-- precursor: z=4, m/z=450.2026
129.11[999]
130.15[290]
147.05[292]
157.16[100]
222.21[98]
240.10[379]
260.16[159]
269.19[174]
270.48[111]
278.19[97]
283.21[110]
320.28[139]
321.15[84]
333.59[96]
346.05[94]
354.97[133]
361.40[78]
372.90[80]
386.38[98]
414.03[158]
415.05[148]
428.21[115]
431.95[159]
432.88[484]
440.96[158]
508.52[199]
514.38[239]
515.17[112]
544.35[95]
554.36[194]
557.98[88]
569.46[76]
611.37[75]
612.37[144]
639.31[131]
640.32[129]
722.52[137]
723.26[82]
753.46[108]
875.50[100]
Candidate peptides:
#1 EKPSNEHTAEMEHMK - 99%
Modifications: none
Calculated mass: 1796.7822 Da
Error: -0.5 ppm
Explained intensity: 35%
Bond coverage: 5 of 14
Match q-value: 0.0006
Protein match: Calcium uniporter regulatory subunit MCUb, mitochondrial (MCUB, Q9NWR8)
Location: 151-165
Organism: Homo sapiens
Assignments:
129.11[999] "y1-H2O"
130.15[290] "none"
147.05[292] "y1"
157.16[100] "none"
222.21[98] "none"
240.10[379] "b2-H2O"
260.16[159] "none"
269.19[174] "none"
270.48[111] "none"
278.19[97] "y2"
283.21[110] "none"
320.28[139] "none"
321.15[84] "none"
333.59[96] "none"
346.05[94] "none"
354.97[133] "b3"
361.40[78] "none"
372.90[80] "none"
386.38[98] "none"
414.03[158] "none"
415.05[148] "none"
428.21[115] "none"
431.95[159] "none"
432.88[484] "none"
440.96[158] "none"
508.52[199] "none"
514.38[239] "y13+++"
515.17[112] "none"
544.35[95] "y4"
554.36[194] "none"
557.98[88] "none"
569.46[76] "none"
611.37[75] "none"
612.37[144] "none"
639.31[131] "none"
640.32[129] "none"
722.52[137] "y12++"
723.26[82] "none"
753.46[108] "none"
875.50[100] "none"

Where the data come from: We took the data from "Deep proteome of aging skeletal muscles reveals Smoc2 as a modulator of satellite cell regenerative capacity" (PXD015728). The sample material stems from Homo sapiens. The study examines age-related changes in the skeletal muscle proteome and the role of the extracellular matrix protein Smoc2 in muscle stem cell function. Peptides were generated by digestion with trypsin. For these measurements the instrument was Orbitrap Fusion Lumos. Fragments were measured at unit resolution, so match them within 0.5 m/z.